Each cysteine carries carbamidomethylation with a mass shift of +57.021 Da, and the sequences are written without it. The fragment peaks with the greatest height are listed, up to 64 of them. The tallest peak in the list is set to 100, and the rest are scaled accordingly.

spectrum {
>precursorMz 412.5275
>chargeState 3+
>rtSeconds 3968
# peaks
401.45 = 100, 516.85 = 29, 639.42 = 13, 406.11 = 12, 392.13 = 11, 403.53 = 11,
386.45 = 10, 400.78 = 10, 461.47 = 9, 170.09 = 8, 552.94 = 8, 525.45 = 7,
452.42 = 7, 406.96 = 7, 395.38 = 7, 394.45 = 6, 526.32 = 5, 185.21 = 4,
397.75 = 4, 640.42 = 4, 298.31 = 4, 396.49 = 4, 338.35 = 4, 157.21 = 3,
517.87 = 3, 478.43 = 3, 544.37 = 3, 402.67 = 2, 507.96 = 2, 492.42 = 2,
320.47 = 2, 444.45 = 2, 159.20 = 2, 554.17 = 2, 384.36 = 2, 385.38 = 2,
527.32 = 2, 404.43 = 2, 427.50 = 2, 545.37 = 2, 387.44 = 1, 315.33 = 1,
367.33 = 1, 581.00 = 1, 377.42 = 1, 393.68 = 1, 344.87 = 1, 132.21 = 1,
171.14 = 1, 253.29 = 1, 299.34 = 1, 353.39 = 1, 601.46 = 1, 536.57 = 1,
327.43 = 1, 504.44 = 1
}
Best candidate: no reliable match

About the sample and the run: The sample comes from Homo sapiens. Conditions of this sample: material: carotid atherosclerotic plaque tissue; clinical group: carotid atherosclerosis; method: SDS-PAGE in-gel tryptic digest, label-free LC-MS/MS; fraction: gel band 1. Protein cleavage by trypsin. Precursors were fragmented using CID. Fragment tolerance: 0.5 m/z.